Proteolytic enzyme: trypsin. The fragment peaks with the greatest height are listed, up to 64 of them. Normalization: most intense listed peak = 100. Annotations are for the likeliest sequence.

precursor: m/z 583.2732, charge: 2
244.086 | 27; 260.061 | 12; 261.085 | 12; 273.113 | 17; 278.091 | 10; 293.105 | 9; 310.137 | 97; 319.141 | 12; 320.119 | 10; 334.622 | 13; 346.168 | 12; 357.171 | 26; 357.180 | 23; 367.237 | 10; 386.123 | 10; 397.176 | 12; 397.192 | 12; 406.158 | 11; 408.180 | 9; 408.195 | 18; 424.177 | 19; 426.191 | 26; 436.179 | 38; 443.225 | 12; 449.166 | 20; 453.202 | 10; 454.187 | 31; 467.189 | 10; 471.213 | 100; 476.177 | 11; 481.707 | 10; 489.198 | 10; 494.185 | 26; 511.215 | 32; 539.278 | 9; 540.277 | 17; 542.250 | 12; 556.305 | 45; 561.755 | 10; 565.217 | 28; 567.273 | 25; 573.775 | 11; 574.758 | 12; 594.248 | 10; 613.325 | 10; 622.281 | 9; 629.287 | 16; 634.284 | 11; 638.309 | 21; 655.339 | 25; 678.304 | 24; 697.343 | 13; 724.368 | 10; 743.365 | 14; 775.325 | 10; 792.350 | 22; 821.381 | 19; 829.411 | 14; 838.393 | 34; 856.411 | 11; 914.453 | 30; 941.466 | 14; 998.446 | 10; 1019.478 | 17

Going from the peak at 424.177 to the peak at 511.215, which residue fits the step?
Difference 87.038, in line with serine (S) (residue mass 87.032).

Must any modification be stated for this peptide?
No, none to report.

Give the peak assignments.
y2 +YQ = 310.14; y3 +N = 424.18; y4 +S = 511.22; b3 +LNE = 357.18; b4 +N = 471.21; b6 +IA = 655.34; b8 +SN = 856.41; b9 +Y = 1019.48; y4-NH3 = 494.19; y5-NH3 = 565.22; y6-NH3 = 678.30; y7-NH3 = 792.35; b4-H2O = 453.20; b4-NH3 = 454.19; b5-NH3 = 567.27; b6-NH3 = 638.31; b7-H2O = 724.37; b8-H2O = 838.39; a4 = 443.23; precursor-NH3(2+) = 574.76; int(ASNY) = 436.18

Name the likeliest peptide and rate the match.
LNENIASNYQ
Match probability: 99%
Other possibilities: nothing close

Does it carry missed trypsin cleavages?
No.